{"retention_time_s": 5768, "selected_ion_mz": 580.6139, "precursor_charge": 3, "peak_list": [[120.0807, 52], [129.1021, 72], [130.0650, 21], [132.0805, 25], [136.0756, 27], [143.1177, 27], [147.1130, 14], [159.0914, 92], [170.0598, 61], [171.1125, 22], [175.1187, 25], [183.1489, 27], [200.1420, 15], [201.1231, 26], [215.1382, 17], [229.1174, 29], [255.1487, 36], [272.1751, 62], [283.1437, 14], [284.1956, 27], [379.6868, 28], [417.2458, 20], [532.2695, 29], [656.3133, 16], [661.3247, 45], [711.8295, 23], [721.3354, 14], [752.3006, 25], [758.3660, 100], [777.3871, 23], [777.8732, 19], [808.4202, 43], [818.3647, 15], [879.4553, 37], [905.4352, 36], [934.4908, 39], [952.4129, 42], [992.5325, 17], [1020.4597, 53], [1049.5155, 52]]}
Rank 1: WLEYKDFPEDLER
Posterior probability: 0.99
PTMs: none | Calculated monoisotopic mass: 1738.8203 Da | Precursor error: -0.2 ppm | Matched intensity: 46% | Bonds covered: 7 of 12 | Measured neutral mass: 1738.820 Da | Order taken from the database: W1-E3, Y4-K5, P8-E9, L11-E12
Fragment assignments:
y1	175.1187
y3	417.2458
y4	532.2695
y6	758.3660
y6++	379.6868
y7	905.4352
y8	1020.4597
y10++	656.3133
y11-H2O++	711.8295
b6-NH3	818.3647
a2	272.1751
int(DL-CO)	201.1231
int(DL)	229.1174
Imm-F	120.0807
Imm-Y	136.0756
Imm-W	159.0914

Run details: Peptides were produced with trypsin as the protease. How were the spectra acquired? On Orbitrap Exploris 480, using HCD.